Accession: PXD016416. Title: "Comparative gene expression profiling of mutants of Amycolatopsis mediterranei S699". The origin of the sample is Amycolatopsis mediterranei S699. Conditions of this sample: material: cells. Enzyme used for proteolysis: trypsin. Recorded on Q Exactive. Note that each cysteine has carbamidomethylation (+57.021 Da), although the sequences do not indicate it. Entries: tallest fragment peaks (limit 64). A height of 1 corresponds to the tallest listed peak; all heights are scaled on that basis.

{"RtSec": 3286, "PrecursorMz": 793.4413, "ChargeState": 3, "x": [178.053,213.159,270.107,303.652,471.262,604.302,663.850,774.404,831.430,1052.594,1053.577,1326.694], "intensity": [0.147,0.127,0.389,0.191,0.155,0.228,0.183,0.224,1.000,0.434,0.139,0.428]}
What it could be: {"VITQLQAGQLPGDLLGGITEAAGR": "low, 60%"}
Peak assignments:
b2	213.16
internal PGD	270.11
y6	604.30
y14++	663.85
y8	774.40
y9	831.43
b10	1052.59
y14	1326.69